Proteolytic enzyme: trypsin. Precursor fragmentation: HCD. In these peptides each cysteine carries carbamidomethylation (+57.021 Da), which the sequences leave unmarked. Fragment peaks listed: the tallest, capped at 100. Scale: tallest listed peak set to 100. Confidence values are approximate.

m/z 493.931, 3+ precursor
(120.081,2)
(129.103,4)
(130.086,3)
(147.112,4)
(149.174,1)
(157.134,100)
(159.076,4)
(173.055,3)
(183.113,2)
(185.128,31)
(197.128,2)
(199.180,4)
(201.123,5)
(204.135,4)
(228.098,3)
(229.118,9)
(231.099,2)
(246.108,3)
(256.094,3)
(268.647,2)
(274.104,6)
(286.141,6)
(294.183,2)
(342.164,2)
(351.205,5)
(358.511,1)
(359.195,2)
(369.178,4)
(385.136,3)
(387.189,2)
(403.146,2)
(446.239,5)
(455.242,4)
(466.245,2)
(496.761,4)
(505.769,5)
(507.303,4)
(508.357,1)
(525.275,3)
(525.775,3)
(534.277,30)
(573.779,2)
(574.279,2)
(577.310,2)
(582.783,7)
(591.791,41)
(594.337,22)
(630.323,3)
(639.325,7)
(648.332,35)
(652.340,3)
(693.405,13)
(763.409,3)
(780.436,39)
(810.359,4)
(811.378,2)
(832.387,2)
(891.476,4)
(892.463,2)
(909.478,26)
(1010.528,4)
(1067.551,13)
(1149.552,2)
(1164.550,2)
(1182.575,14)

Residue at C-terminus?
Residue: lysine (K).

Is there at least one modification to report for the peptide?
No reportable modification.

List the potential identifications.
AIIDGTESVSRFGK - 99%

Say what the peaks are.
- y1, 147.11
- y2, 204.14
- y3, 351.21
- y4, 507.30
- y5, 594.34
- y6, 693.41
- y7, 780.44
- y8, 909.48
- y8++, 455.24
- y9, 1010.53
- y9++, 505.77
- y10, 1067.55
- y10++, 534.28
- y11, 1182.58
- y11++, 591.79
- y12++, 648.33
- b2, 185.13
- y1-H2O, 129.10
- y1-NH3, 130.09
- y5-NH3, 577.31
- y7-NH3, 763.41
- y8-H2O, 891.48
- y8-H2O++, 446.24
- y9-H2O++, 496.76
- y10-H2O++, 525.28
- y11-H2O++, 582.78
- y12-H2O++, 639.33
- b12-NH3++, 630.32
- a2, 157.13
- int(GT), 159.08
- int(DG), 173.06
- int(ID-CO), 201.12
- int(ID), 229.12
- int(TE), 231.10
- int(DGT-H2O), 256.09
- int(DGT), 274.10
- int(IDG), 286.14
- int(IDGT), 387.19
- int(DGTE), 403.15
- imm(F), 120.08
- y10-H2O++ 13C, 525.78

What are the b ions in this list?
b2.

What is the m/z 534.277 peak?
Ion y10++ is the peak at m/z 534.277: the last 10 residues (GTESVSRFGK), charge 2+.

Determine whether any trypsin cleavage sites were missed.
1 in total, after R11.

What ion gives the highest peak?
The peak at m/z 157.134 is a2: the first 2 residues (AI), charge 1+, minus CO.